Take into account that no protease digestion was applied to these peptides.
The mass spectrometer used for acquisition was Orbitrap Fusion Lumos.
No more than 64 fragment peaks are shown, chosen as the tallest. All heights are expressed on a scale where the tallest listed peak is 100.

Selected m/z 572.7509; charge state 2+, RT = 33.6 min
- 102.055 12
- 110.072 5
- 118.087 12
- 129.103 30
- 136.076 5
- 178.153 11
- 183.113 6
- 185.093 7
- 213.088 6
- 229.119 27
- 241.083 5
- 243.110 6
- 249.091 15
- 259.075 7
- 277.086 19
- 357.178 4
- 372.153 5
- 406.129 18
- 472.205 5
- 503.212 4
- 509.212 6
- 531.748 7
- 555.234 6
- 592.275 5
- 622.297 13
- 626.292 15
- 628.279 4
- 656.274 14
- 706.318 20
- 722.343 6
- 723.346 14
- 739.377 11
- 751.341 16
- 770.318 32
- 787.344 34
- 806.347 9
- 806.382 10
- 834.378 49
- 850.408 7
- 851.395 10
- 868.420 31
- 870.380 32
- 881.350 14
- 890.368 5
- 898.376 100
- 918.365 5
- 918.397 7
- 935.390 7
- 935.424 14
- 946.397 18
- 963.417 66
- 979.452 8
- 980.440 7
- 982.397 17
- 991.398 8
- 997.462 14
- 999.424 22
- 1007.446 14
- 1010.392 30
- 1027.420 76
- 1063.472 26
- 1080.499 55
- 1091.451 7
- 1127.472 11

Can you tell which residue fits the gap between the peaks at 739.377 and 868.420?
The gap is 129.043, which matches glutamate (E), residue mass 129.043.

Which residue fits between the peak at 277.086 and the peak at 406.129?
Taking the difference yields 129.043, in agreement with glutamate (E), residue mass 129.043.

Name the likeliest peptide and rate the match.
M(ox)EELHNQEV (0.99)

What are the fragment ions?
imm(E) = 102.055, imm(H) = 110.072, y1 = 118.087, b2-64 = 213.088, y2-18 = 229.119, int. NQ = 243.110, a2 = 249.091, b2-18 = 259.075, b2 = 277.086, y3-18 = 357.178, int. NQE = 372.153, b3 = 406.129, y4-17 = 472.205, int. HNQE = 509.212, b5-64 = 592.275, y5 = 626.292, a5 = 628.279, b5 = 656.274, b6-64 = 706.318, y6-17 = 722.343, y6 = 739.377, b6 = 770.318, b7-64 = 834.378, y7-18 = 850.408, y7-17 = 851.395, y7 = 868.420, a7 = 870.380, b7-17 = 881.350, b7 = 898.376, b8-64 = 963.417, y8-18 = 979.452, y8-17 = 980.440, y8 = 997.462, a8 = 999.424, b8-17 = 1010.392, b8 = 1027.420